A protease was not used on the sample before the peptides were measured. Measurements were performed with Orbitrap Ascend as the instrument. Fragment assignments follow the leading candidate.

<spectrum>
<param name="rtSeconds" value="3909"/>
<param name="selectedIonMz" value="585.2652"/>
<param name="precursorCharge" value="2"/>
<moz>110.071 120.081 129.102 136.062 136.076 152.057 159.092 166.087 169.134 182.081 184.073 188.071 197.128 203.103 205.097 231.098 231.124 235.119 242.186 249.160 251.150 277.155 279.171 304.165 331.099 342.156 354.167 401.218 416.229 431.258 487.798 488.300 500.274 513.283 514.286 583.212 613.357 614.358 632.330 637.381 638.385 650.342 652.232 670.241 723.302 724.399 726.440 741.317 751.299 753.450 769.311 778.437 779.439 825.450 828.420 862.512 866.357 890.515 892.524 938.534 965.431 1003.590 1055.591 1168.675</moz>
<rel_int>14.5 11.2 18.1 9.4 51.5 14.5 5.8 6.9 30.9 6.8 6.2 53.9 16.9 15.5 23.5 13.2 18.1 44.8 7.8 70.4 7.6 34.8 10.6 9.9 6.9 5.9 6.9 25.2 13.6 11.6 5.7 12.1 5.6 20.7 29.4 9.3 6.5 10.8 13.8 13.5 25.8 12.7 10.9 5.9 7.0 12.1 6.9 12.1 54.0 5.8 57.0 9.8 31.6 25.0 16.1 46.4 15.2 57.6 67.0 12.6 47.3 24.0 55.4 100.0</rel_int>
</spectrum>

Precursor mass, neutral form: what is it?
The value is 1168.516 Da, the product of (m/z − 1.00728) and 2.

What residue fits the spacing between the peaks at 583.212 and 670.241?
Peak-to-peak difference 87.029; matches serine (S), residue mass 87.032.

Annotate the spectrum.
[(110.071, "Imm-H"), (159.092, "Imm-W"), (205.097, "y1"), (304.165, "y2"), (401.218, "y3"), (583.212, "b6"), (652.232, "b7-H2O"), (670.241, "b7"), (741.317, "a8"), (751.299, "b8-H2O"), (769.311, "b8"), (866.357, "b9"), (965.431, "b10")]

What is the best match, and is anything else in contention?
GEHGDSSVPVW [99%]
Probable second peptide in the scan: IYIKHPHLF/2 at m/z 584.34, with y1 166.087, b2 277.155, y2 279.171, y3 416.229, y4 513.283, y5 650.342, y6 778.437